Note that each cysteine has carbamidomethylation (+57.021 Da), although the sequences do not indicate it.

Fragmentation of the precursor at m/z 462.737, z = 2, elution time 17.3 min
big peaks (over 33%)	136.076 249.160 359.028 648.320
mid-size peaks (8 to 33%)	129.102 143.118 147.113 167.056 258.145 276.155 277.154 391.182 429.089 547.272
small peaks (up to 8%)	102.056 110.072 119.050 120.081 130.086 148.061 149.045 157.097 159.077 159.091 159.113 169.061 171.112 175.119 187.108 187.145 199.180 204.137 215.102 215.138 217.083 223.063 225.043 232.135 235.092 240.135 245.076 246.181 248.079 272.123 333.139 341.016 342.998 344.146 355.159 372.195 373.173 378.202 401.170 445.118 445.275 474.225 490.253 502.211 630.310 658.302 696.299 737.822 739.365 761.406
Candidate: YITGVDEK
Assignment confidence: very strong, 99%
Also possible: none
PTMs: none
Elemental formula: C41H65N9O15
Bond coverage: 7 of 7
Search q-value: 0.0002
Peptide ends: one end was not made by the enzyme
Order taken from the database: none
Annotated peaks:
- 136.076: Imm-Y
- 249.160: a2
- 648.320: y6
- 129.102: y1-H2O
- 258.145: y2-H2O
- 276.155: y2
- 391.182: y3
- 147.113: y1
- 277.154: b2
- 547.272: y5
- 373.173: y3-H2O
- 130.086: y1-NH3
- 761.406: y7
- 159.077: int. TG
- 157.097: int. GV
- 630.310: y6-H2O
- 245.076: int. DE
- 102.056: Imm-E
- 272.123: int. GVD
- 217.083: int. DE-CO
- 215.138: int. IT
- 490.253: y4
- 378.202: b3
- 187.108: int. VD-CO
- 344.146: int. VDE
- 401.170: int. GVDE
- 187.145: int. IT-CO
- 215.102: int. VD

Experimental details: Digest: trypsin. MS2 spectra: HCD, acquired on Q Exactive HF.